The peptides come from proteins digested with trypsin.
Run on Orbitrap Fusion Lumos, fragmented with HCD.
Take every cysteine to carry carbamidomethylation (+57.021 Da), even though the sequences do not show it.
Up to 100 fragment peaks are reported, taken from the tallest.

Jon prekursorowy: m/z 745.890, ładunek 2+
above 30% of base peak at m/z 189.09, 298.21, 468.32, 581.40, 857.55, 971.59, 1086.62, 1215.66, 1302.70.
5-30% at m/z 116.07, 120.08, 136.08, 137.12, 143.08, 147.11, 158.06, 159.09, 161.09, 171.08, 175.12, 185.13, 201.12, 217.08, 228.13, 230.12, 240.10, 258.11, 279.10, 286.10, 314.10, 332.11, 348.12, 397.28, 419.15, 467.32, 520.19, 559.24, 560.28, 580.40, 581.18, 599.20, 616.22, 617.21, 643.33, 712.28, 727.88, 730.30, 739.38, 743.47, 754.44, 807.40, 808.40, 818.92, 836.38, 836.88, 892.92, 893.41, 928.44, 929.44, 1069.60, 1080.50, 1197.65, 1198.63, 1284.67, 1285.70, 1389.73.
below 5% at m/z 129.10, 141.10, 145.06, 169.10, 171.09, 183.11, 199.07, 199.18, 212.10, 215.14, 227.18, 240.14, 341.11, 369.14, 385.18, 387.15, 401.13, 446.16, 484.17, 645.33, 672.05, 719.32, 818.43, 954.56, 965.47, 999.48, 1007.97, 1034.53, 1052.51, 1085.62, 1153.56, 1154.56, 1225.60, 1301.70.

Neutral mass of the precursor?
Result 1489.765 Da; calc: (m/z − 1.00728) × 2.

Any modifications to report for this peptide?
Yes, it carries a heavy SILAC label on R13.

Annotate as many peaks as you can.
185.13 (y(1)), 298.21 (y(2)), 397.28 (y(3)), 468.32 (y(4)), 581.40 (y(5)), 857.55 (y(7)), 971.59 (y(8)), 1086.62 (y(9)), 1215.66 (y(10)), 1302.70 (y(11)), 1389.73 (y(12)), 189.09 (b(2)), 520.19 (b(5)), 954.56 (y(8)-NH3), 1069.60 (y(9)-NH3), 1197.65 (y(10)-H2O), 1284.67 (y(11)-H2O), 171.08 (b(2)-H2O), 258.11 (b(3)-H2O), 387.15 (b(4)-H2O), 616.22 (b(6)-H2O), 617.21 (b(6)-NH3), 730.30 (b(7)-NH3), 161.09 (a(2)), 199.07 (internal-SE-H2O), 217.08 (internal-SE), 228.13 (internal-NL), 314.10 (internal-SED-H2O), 332.11 (internal-SED), 446.16 (internal-SEDN), 136.08 (immonium Y)

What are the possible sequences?
TSSEDNLYLAVLR(+10) (0.99)

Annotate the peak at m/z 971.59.
m/z 971.59 corresponds to y(8), i.e. the last 8 residues (NLYLAVLR), charge 1+.

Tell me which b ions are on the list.
b2 and b5.

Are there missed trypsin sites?
None present.

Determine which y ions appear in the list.
y1, y2, y3, y4, y5, y7, y8, y9, y10, y11 and y12.